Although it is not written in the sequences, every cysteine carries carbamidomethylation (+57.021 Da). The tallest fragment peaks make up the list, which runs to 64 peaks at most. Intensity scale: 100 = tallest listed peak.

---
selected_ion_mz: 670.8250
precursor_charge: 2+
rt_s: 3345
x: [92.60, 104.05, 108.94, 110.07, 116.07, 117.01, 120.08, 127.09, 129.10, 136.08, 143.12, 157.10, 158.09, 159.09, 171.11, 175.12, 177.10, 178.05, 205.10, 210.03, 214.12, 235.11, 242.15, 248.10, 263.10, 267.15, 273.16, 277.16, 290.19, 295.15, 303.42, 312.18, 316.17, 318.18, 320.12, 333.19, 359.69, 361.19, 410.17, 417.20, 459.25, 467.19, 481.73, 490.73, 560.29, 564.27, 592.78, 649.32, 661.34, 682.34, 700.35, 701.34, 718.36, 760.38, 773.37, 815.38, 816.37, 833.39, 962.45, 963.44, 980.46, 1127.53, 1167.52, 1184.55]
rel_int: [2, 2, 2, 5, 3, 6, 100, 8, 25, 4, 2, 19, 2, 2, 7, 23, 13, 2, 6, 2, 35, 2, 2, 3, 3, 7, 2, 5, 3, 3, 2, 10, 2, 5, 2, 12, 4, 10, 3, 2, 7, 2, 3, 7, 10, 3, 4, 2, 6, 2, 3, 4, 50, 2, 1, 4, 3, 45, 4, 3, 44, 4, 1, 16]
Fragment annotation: 120.08 (F immonium) | 718.36 (y6) | 833.39 (y7) | 980.46 (y8) | 214.12 (b2) | 129.10 (a1) | 175.12 (y1) | 157.10 (b1) | 1184.55 (y10) | 177.10 (int(GF-28)) | 333.19 (a3) | 560.29 (y4) | 312.18 (y2) | 361.19 (b3) | 490.73 (y8^2) | 459.25 (y3) | 661.34 (y5) | 205.10 (int(GF)) | 110.07 (H immonium) | 1127.53 (y9) | 815.38 (y7-18) | 962.45 (y8-18) | 701.34 (y6-17) | 592.78 (y10^2) | 359.69 (y6^2) | 481.73 (y8-18^2) | 263.10 (int(FD)) | 963.44 (y8-17) | 700.35 (y6-18) | 295.15 (y2-17) | 816.37 (y7-17) | 564.27 (y9^2) | 410.17 (int(FFD)) | 467.19 (int(GFFD)) | 235.11 (int(FD-28)) | 417.20 (y7^2) | 158.09 (y1-17) | 320.12 (int(FDG)) | 1167.52 (y10-17)
Best match: (+43.01)-LGFFDGTTFHR
Probability correct: 0.90
Chemical formula: C62H85N17O17
Calculated monoisotopic mass: 1339.6309 Da
Error: +3.4 ppm
Matched intensity: 87%
Bond coverage: 10 of 10
Organism: Candidatus Nitrospira
Measured neutral mass: 1339.635 Da
Residues the ladder does not order: none

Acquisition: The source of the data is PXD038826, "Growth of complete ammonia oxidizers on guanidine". The sample analysed here came from Candidatus Nitrospira inopinata. The digest was prepared with trypsin. The peptide ions were fragmented by HCD; the mass spectrometer was Q Exactive HF.